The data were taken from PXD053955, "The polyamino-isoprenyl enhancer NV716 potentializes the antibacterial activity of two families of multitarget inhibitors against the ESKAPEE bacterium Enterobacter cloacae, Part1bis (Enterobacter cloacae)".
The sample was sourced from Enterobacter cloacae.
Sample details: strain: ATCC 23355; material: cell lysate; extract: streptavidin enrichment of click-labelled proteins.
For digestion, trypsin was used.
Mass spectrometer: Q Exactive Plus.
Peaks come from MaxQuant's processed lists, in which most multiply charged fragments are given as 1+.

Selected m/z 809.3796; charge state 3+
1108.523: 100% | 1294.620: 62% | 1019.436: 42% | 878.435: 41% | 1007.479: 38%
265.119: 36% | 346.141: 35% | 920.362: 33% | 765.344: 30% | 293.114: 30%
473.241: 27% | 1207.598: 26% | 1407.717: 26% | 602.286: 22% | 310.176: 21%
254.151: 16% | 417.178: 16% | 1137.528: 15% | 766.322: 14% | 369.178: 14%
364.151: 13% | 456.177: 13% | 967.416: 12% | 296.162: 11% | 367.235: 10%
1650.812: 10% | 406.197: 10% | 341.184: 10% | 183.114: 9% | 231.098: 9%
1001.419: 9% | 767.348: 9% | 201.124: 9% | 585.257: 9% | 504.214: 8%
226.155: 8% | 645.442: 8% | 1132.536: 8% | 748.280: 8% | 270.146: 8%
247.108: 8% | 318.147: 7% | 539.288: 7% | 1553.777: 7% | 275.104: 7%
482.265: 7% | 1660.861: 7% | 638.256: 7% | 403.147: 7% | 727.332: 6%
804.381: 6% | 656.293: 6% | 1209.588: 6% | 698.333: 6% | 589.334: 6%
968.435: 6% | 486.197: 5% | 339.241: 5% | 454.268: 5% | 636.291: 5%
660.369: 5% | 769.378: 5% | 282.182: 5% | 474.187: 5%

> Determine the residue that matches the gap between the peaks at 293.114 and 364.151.
The two peaks differ by 71.037; this matches alanine (A), residue mass 71.037.

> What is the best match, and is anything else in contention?
EYAASEDPGVISVTEIYEYYK, probability 0.99

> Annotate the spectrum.
1108.523 (y8), 1294.620 (y10), 1019.436 (b10), 878.435 (y6), 1007.479 (y7), 265.119 (a2), 346.141 (b3-18), 920.362 (b9), 765.344 (y5), 293.114 (b2), 473.241 (y3), 1207.598 (y9), 1407.717 (y11), 602.286 (y4), 310.176 (y2), 254.151 (int PGV), 417.178 (b4-18), 369.178 (int DPGV), 364.151 (b3), 456.177 (int YEY), 367.235 (int PGVI), 406.197 (int EIY), 183.114 (int IS-18), 231.098 (int TE), 1001.419 (b10-18), 201.124 (int IS), 585.257 (y4-17), 504.214 (b5-18), 1132.536 (b11), 748.280 (b7-18), 275.104 (b2-18), 1660.861 (y14), 403.147 (int ASED), 454.268 (int PGVIS)

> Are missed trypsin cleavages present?
Missed cleavages: none.

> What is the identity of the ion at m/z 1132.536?
At m/z 1132.536 the ion is b11, which denotes the first 11 residues (EYAASEDPGVI), charge 1+.

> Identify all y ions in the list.
y2, y3, y4, y5, y6, y7, y8, y9, y10, y11 and y14.

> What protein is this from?
Transaldolase (tal_2, A0ABD0BTV0), residues 194 to 214 (not unique: other genes encoding it, 1).